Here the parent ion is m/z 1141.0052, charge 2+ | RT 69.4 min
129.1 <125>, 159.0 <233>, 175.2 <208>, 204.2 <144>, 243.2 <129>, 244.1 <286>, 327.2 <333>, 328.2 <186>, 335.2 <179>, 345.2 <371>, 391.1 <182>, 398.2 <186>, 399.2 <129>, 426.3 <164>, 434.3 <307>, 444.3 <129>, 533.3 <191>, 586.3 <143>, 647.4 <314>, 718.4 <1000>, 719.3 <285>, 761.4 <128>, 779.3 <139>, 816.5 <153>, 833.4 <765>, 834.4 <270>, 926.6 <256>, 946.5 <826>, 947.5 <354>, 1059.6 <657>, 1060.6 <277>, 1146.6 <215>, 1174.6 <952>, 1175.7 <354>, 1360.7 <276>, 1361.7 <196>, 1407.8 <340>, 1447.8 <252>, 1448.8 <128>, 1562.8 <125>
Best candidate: WGTVC[Carbamidomethyl]DDSWDIIDANVVC[Carbamidomethyl]R
Conf.: firm, 99%
Mods: carbamidomethylation on C5 and carbamidomethylation on C18; Formula: C97H145N27O33S2; Calculated mass: 2279.9940 Da; Precursor error: +0.8 ppm; Intensity explained: 80%; Bonds covered: 16 of 18; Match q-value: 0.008; Protein match: SRCR domain-containing protein (A0A913XNK8); Protein's organism: Exaiptasia diaphana; Precursor neutral mass: 2279.996 Da
Fragment assignments: y1 175.2; b2 244.1; b3-H2O 327.2; y2 335.2; b3 345.2; b4-H2O 426.3; y3 434.3; b4 444.3; y4 533.3; b5-H2O 586.3; y5 647.4; y6 718.4; b6 719.3; y7-NH3 or b7-H2O 816.5; y7 833.4; b7 834.4; y8 946.5; y8 iso1 947.5; y9 1059.6; y9 iso1 1060.6; y10 1174.6; y10 iso1 1175.7; y11 1360.7; y11 iso1 1361.7; y12 1447.8; y12 iso1 1448.8; y13 1562.8

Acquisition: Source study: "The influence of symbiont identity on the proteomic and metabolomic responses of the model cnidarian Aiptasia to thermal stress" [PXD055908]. Sampled organism(s): Exaiptasia diaphana. The sample: material: host tissue fraction (symbionts removed). Enzymatic digestion was performed using trypsin. Spectra from Orbitrap Fusion Lumos, fragmentation method HCD. Low-resolution MS/MS; allow 0.5 m/z on fragment masses.